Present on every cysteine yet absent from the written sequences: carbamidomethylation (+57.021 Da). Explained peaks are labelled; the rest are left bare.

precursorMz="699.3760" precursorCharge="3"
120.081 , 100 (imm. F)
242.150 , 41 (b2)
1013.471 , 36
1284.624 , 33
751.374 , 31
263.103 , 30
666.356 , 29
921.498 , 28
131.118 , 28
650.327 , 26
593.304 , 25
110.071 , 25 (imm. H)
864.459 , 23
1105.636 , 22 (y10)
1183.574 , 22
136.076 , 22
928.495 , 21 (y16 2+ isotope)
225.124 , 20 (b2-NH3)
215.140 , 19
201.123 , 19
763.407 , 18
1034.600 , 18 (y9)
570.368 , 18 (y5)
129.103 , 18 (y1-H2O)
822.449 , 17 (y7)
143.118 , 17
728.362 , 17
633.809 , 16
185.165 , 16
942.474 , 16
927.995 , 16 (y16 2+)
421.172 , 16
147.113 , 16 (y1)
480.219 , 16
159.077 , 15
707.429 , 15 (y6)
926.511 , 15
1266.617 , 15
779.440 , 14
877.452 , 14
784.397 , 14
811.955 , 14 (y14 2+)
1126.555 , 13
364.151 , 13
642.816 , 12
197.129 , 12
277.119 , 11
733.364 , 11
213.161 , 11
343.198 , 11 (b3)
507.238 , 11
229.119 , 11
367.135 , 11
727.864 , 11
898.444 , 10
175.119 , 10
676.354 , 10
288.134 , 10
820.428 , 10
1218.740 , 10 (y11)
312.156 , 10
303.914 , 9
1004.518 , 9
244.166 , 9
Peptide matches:
- IQTMFEQLALVDHPNIVK (90%)
Modifications: none
Chemical formula: C95H154N24O27S
Intensity explained: 32%
Protein match: Nuclear receptor-binding protein 2 (Nrbp2, Q91V36)
Residues: 85-102
Taxon: Mus musculus
Precursor neutral mass: 2095.106 Da
Order not shown by the fragments: I1-Q2, F5-Q7, L10-V11, P14-V17

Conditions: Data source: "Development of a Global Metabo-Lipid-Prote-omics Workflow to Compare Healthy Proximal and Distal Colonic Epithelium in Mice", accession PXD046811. The sample analysed here came from Mus musculus. enzyme=trypsin. Spectra from Q Exactive HF-X, fragmentation method HCD.